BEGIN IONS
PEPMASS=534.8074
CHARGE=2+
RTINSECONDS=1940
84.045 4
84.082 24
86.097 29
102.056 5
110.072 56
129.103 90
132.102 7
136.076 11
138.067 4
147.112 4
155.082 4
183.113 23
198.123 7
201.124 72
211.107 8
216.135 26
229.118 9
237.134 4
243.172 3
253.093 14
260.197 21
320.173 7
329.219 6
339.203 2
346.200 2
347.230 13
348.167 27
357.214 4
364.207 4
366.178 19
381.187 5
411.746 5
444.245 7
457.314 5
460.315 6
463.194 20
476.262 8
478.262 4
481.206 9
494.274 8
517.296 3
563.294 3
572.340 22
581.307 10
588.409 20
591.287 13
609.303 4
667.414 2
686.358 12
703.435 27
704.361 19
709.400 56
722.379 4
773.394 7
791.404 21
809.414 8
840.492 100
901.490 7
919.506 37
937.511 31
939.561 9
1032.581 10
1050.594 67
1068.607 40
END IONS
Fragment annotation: 132.102 y1; 260.197 y2; 347.230 y3; 460.315 y4; 588.409 y5; 703.435 y6; 840.492 y7; 939.561 y8; 229.118 b2; 366.178 b3; 481.206 b4; 609.303 b5; 722.379 b6; 809.414 b7; 937.511 b8; 243.172 y2-17; 329.219 y3-18; 411.746 y7-18^2; 211.107 b2-18; 348.167 b3-18; 463.194 b4-18; 591.287 b5-18; 791.404 b7-18; 919.506 b8-18; 102.056 a1; 201.124 a2; 581.307 a5; 1068.607 parent; 198.123 internal SK-18; 216.135 internal SK; 237.134 internal VH; 253.093 internal HD; 357.214 internal DKL; 381.187 internal HDK; 444.245 internal DKLS; 457.314 internal KLSK; 494.274 internal HDKL; 84.045 immonium E-18; 84.082 immonium K-17; 86.097 immonium L/I; 110.072 immonium H
Peptide: EVHDKLSKL 0.99
Modifications: none
Mass error: +2.6 ppm
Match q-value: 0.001
Taxon: Homo sapiens
Order not shown by the fragments: none

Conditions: The biological source of the sample is Homo sapiens. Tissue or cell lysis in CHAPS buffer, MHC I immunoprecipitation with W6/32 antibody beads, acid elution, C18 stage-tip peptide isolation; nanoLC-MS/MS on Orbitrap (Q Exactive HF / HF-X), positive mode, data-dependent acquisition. Sample conditions: extract: MHC class I immunoprecipitated peptides. No protease digestion was performed before the peptides were measured.